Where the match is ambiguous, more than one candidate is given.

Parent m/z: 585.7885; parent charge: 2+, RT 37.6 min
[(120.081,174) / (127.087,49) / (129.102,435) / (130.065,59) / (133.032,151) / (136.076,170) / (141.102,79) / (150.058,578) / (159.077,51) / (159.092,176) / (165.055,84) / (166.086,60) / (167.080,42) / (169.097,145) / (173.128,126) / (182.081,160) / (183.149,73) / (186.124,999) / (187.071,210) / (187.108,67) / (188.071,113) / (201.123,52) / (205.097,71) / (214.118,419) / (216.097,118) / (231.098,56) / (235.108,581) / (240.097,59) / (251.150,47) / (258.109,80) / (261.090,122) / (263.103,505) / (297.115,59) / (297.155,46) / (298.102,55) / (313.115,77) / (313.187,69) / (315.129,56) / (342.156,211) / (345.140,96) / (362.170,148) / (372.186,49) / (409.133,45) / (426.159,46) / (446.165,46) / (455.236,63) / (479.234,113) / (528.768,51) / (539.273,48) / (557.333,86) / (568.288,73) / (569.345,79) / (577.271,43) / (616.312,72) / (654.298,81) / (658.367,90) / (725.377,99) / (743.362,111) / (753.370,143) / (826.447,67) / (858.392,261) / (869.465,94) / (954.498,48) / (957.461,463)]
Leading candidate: NVVDC(+57.02)KLHW
Confidence in the match: 0.99
Alternative assignments: none found
Mass error: -2.3 ppm | Matched intensity: 34% | Protein match: Eukaryotic translation initiation factor 3 subunit B (EIF3B, P55884) | Location: 511-519 | Neutral mass: 1169.562 Da | Stretches of unproven order: C5-K6
Explained peaks: 159.092 (imm W), 186.124 (a2), 205.097 (y1), 214.118 (b2), 313.187 (b3), 342.156 (y2), 372.186 (y5++), 455.236 (y3), 479.234 (y7++), 528.768 (y8++), 539.273 (internal-C(+57.02)KLH), 577.271 (p-NH3++), 743.362 (y5), 858.392 (y6), 957.461 (y7)

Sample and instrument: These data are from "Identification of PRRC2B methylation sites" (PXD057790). The sample was sourced from Homo sapiens. The sample: strain: HEK 293T; extract: chymotrypsin digest. Protease: chymotrypsin. Fragmentation was carried out by HCD, with Q Exactive as the instrument.